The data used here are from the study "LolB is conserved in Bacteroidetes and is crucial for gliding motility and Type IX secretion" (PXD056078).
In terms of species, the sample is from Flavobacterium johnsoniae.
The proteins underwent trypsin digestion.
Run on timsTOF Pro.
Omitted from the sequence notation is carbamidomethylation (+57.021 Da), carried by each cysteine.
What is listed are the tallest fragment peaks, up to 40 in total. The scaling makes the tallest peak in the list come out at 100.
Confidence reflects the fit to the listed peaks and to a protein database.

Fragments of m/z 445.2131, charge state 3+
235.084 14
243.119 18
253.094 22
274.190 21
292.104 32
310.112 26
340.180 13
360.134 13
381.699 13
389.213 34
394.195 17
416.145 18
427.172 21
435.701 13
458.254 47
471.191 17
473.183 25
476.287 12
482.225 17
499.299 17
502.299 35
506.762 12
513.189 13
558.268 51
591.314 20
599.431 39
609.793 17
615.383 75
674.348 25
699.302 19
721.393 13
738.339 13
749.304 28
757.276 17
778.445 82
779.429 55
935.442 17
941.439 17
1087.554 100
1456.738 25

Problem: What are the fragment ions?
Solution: 389.213 is y4 | 502.299 is y5 | 615.383 is y6 | 778.445 is y7 | 458.254 is y8++ | 1087.554 is y10 | 609.793 is y11++ | 506.762 is y9-H2O++ | 310.112 is int. GDH

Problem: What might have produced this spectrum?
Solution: {"DMGDHYLLNGAK": 0.99}

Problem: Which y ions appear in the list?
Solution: y4, y5, y6, y7, y8, y10 and y11.

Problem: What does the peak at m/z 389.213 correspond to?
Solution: At m/z 389.213 the ion is y4, which denotes the last 4 residues (NGAK), charge 1+.

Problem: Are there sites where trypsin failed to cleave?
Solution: There are none.